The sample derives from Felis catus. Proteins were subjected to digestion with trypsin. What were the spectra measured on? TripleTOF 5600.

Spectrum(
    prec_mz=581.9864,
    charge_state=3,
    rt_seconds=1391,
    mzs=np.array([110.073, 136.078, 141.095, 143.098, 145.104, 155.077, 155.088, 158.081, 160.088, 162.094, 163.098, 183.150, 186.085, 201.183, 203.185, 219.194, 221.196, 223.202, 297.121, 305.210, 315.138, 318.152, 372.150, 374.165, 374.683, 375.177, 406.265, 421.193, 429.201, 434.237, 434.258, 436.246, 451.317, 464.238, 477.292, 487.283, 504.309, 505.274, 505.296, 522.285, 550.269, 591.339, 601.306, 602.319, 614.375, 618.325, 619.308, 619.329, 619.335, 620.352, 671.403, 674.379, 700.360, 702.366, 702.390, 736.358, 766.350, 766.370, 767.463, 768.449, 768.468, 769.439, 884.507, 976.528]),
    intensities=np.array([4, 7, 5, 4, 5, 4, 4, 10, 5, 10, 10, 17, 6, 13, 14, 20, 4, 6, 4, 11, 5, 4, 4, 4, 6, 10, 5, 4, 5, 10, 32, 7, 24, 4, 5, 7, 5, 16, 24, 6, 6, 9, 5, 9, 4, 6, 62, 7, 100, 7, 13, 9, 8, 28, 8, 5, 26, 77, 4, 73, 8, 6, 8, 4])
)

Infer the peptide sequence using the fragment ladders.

The 3+ precursor at m/z 581.9864 corresponds to a neutral mass of 1742.937 Da.

y fragments, read from the C-terminus, starting with one water and one proton (19.018):
y1 451.317: +432.299 = K(+304.21)
y2 614.375: +163.058 = Y
y3 671.403: +57.028 = G
y4 768.449: +97.046 = P
Going from the last y ion to the whole peptide (MH+): 975.50 = an unread stretch

b ions, from the N-terminus, starting at a proton (1.007):
b1 434.258: +433.251 = E with the terminal +304.21
b2 505.296: +71.038 = A
b3 619.335: +114.039 = N
b4 766.370: +147.035 = M(+15.99)

From b 766.370, y 768.449 and the neutral mass: 210.13 = a gap that could be L/I + P

So far the sequence reads [iTRAQ8plex]-EANM[Oxidation][gap 210.13]PGYK[iTRAQ8plex], with masses in place of the unread parts.

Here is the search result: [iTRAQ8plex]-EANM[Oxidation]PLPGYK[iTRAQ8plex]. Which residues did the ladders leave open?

210.13 Da is PL, whose residues add up to 210.137.
Calculated mass 1742.949 Da; observed 1742.937 Da.

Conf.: near certain
Identified fragments: y1 451.317, y2 614.375, y3 671.403, y4 768.449, b1 434.258, b2 505.296, b3 619.335, b4 766.370, b2-H2O 487.283, b3-NH3 602.319, a1 406.265, a2 477.292, a3 591.339, AN internal 186.085, immonium Y 136.078, cleaved tag 305.210